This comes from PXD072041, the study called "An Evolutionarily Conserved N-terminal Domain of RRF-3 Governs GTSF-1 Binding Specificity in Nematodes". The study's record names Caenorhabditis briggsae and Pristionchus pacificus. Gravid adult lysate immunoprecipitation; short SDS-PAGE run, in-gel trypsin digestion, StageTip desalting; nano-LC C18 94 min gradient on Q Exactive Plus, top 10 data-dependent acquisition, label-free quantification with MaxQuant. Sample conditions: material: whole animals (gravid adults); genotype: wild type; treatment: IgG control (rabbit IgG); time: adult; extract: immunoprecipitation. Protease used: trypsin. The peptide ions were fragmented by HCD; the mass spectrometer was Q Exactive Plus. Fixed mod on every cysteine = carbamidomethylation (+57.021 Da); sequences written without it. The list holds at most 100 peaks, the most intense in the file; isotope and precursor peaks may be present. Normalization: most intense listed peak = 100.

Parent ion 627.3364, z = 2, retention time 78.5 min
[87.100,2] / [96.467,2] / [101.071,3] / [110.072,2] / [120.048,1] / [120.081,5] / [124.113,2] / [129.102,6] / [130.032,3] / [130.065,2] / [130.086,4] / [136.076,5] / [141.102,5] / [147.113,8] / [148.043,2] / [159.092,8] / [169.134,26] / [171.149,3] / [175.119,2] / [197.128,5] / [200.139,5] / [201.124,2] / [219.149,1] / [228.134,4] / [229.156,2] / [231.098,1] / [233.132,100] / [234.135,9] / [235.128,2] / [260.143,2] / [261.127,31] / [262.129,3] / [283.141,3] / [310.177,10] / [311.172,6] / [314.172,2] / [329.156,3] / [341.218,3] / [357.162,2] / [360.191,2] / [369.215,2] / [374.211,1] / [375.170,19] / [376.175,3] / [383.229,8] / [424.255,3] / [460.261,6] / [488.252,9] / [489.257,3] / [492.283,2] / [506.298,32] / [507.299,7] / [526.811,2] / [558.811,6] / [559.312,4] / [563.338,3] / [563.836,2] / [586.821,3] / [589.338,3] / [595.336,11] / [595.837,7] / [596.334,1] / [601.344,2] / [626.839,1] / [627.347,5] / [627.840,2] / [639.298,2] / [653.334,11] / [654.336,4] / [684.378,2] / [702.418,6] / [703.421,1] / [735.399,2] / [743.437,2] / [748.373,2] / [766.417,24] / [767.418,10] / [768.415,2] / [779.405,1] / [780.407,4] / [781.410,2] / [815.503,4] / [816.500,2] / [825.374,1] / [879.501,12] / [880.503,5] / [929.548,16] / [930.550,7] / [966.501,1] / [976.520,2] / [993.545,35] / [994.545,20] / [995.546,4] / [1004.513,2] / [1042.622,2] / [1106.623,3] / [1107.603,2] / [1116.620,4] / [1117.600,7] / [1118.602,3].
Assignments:
ion	m/z
a2	233.132
y8	993.545
y4	506.298
b2	261.127
y6	766.417
y8 iso1	994.545
b3	375.170
y8-CH4SO	929.548
y7	879.501
prec-CH4SO^2+	595.336
y5	653.334
y2	310.177
y6 iso1	767.418
b4	488.252
a2 iso1	234.135
y1	147.113
prec-CH4SO^2+ iso1	595.837
y8-CH4SO iso1	930.550
y4 iso1	507.299
y6-CH4SO	702.418
a4	460.261
y1-H2O	129.102
b3-CH4SO	311.172
b8-CH4SO	880.503
imm. Y	136.076
b2-CH4SO	197.128
internal-IN-CO	200.139
internal-IN	228.134
y7-CH4SO	815.503
y5 iso1	654.336
y8 iso2	995.546
y1-NH3	130.086
y9	1106.623
b3 iso1	376.175
y5-CH4SO	589.338
b4 iso1	489.257
b2 iso1	262.129
internal-INI	341.218
b4-CH4SO	424.255
b6	748.373
b5	601.344
internal-PVY	360.191
y8-NH3	976.520
b6-CH4SO	684.378
y6 iso2	768.415
y7-CH4SO iso1	816.500
b3-H2O	357.162
internal-ILM[Oxidation]	374.211
prec-CH4SO^2+ iso2	596.334
a1	120.048
y6-CH4SO iso1	703.421
Possible peptides:
#1 M[Oxidation]INILM[Oxidation]PVYK (secure)
Monoisotopic mass: 1252.6560 Da
Error: +1.8 ppm
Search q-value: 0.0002
Measured neutral mass: 1252.658 Da
Order not shown by the fragments: P7-V8